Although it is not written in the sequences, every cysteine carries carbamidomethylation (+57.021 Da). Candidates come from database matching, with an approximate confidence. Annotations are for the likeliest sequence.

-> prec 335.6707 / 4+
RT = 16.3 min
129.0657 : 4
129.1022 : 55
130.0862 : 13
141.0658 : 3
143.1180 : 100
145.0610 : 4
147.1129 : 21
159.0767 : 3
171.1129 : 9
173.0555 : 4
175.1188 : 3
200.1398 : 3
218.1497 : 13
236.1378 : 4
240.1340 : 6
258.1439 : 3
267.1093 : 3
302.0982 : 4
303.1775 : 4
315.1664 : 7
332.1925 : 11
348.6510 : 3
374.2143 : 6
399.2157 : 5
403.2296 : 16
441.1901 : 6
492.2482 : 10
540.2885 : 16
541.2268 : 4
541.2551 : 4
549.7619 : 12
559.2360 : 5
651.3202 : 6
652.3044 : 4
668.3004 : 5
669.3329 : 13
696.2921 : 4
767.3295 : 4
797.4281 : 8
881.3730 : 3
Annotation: 147.1129 -> y1 +K, 218.1497 -> y2 +A, 332.1925 -> y3 +N, 403.2296 -> y4 +A, 540.2885 -> y5 +H, 669.3329 -> y6 +E, 797.4281 -> y7 +K, 399.2157 -> y7(2+), 492.2482 -> y9(2+) +GE, 549.7619 -> y10(2+) +D, 129.0657 -> b2 +AG, 129.1022 -> y1-H2O, 130.0862 -> y1-NH3, 200.1398 -> y2-H2O, 315.1664 -> y3-NH3, 651.3202 -> y6-H2O, 652.3044 -> y6-NH3, 302.0982 -> int DGE
Peptide call: AGIDGEKEHANAK
Estimated probability: 99%
Calculated mass: 1338.6528 Da
Precursor error: +0.7 ppm
Explained intensity: 53%
From protein: Farnesyl pyrophosphate synthase (FDPS, P14324)
Protein positions: 283-295
Measured neutral mass: 1338.654 Da
Stretches of unproven order: A1-G2, G5-E6

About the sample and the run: Taxon: Homo sapiens. Experimental condition: clinical group: histologically normal; time: fetal; material: liver; extract: basic reversed-phase peptide fractionation; method: basic reversed-phase fractionation, LTQ Orbitrap Elite; fraction: 14. Frag. method: HCD.